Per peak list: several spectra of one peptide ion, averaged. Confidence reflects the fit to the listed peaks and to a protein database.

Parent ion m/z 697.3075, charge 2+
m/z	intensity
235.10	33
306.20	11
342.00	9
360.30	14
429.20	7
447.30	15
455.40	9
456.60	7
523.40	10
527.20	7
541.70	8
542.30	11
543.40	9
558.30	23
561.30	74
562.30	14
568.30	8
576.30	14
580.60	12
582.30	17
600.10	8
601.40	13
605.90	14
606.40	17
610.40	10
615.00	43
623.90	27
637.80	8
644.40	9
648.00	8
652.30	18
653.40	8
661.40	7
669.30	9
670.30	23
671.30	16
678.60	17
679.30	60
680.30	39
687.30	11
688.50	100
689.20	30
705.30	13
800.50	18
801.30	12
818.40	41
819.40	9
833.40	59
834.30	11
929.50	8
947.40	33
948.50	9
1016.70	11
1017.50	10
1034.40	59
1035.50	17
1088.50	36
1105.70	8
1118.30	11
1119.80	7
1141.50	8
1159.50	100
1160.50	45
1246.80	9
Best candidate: SSNASEEKPSAASE
Estimated probability: 99%
Molecular formula: C54H88N16O27
Monoisotopic mass: 1392.6005 Da
Cleavages seen: 9 of 13
Organism: Schizosaccharomyces pombe
Order not fixed by the main ion series: N3-A4, P9-A11
Ions assigned:
- y2, 235.10
- y3, 306.20
- b4, 360.30
- b5-18, 429.20
- b5, 447.30
- b6-18, 558.30
- y6, 561.30
- y6 isotope, 562.30
- b6, 576.30
- y12^2, 610.40
- b13^2, 623.90
- b7-18, 687.30
- prec-18^2, 688.50
- b7, 705.30
- y8, 818.40
- y8 isotope, 819.40
- b8, 833.40
- b8 isotope, 834.30
- y9, 947.40
- y9 isotope, 948.50
- y10, 1034.40
- y10 isotope, 1035.50
- b11, 1088.50
- b12-18, 1141.50
- b12, 1159.50
- b12 isotope, 1160.50

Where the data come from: Species: Schizosaccharomyces pombe. Precursors were fragmented using CID. Low-resolution MS/MS; allow 0.5 m/z on fragment masses.